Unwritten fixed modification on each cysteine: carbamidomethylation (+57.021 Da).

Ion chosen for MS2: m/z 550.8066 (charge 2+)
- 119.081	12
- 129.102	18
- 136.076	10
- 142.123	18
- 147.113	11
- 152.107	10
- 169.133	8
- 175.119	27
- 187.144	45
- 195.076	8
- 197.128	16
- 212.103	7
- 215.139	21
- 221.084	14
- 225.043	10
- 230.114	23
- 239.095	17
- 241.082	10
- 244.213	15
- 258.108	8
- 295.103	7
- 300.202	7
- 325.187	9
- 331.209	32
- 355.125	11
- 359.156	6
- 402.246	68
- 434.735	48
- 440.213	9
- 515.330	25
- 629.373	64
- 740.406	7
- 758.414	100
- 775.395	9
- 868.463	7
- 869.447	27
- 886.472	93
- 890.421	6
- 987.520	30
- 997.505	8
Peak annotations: 175.12 is y1 +R | 331.21 is y3 +GV | 402.25 is y4 +A | 515.33 is y5 +I | 629.37 is y6 +N | 758.41 is y7 +E | 886.47 is y8 +Q | 987.52 is y9 +T | 215.14 is b2 +LT | 740.41 is y7-H2O | 868.46 is y8-H2O | 869.45 is y8-NH3 | 434.74 is y8-H2O++ | 197.13 is b2-H2O | 325.19 is b3-H2O | 187.14 is a2 | 212.10 is TQ-H2O internal | 230.11 is TQ internal | 258.11 is QE internal | 359.16 is TQE internal
Interpretation: LTQENIAGVR
Posterior probability: 0.99
Modified residues: none
Calculated mass: 1099.5986 Da
Precursor mass error: +0.1 ppm
Share of listed intensity explained: 75%
Backbone bonds with an ion: 8 of 9
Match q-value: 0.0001
Source protein: V-type ATPase, D subunit, putative (EHI_056390, C4M6Y9)
Protein positions: 95-104
Species: Entamoeba histolytica

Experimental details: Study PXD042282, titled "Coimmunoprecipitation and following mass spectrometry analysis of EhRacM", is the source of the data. This sample is of Entamoeba histolytica HM-1:IMSS origin. Sample conditions: strain: HM-1:IMSS; material: trophozoites; genotype: empty vector (pEhEx-HA mock); treatment: DSP crosslinking; medium: BIS medium; extract: anti-HA co-immunoprecipitation eluate. Proteins were proteolysed with trypsin. Data acquired on Orbitrap Fusion Lumos.